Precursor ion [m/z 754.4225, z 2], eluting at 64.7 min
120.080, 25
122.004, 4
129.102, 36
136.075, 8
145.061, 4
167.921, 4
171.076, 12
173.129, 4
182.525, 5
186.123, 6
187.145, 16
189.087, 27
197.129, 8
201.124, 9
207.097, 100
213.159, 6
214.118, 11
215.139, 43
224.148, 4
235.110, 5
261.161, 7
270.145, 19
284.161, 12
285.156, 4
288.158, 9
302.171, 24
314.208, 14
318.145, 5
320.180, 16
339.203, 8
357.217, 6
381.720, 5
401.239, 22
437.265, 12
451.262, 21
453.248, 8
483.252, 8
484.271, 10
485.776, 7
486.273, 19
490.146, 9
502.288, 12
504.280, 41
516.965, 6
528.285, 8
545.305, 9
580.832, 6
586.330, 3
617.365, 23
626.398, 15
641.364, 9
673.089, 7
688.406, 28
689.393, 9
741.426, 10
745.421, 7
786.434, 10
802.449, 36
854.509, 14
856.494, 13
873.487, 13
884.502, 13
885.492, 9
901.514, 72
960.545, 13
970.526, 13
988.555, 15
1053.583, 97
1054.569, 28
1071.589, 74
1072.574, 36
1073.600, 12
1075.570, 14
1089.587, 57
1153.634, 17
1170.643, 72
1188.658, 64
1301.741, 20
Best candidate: LDKFLANVSTVLTS, probability 0.99
PTMs: none
Elemental formula: C68H114N16O22
Theoretical neutral mass: 1506.8294 Da
Precursor error: +0.7 ppm
Explained intensity: 68%
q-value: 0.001
Taxon: Bos taurus
Residues the ladder does not order: L1-K3, T13-S14
Fragment matches:
- imm. F, 120.080
- int(NV-CO), 186.123
- int(LT-CO), 187.145
- y2-H2O, 189.087
- int(LT-H2O), 197.129
- a2, 201.124
- y2, 207.097
- int(VL), 213.159
- int(NV), 214.118
- int(LT), 215.139
- int(FL), 261.161
- int(ANV), 285.156
- y3-H2O, 302.171
- int(TVL), 314.208
- y3, 320.180
- b3-H2O, 339.203
- b3, 357.217
- y4-H2O, 401.239
- b8^2, 451.262
- b9-H2O^2, 485.776
- b4-H2O, 486.273
- y5-H2O, 502.288
- b4, 504.280
- b10^2, 545.305
- b11-NH3^2, 586.330
- b5, 617.365
- b6, 688.406
- precursor-H2O^2, 745.421
- b7, 802.449
- b8-NH3, 884.502
- b8, 901.514
- a9, 960.545
- b9-H2O, 970.526
- b9, 988.555
- b10-H2O, 1071.589
- b10-NH3, 1072.574
- b10, 1089.587
- b11-H2O, 1170.643
- b11, 1188.658
- b12, 1301.741

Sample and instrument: The analysed material came from Homo sapiens. Note that the peptides were measured with no protease digestion. MS used: Q Exactive.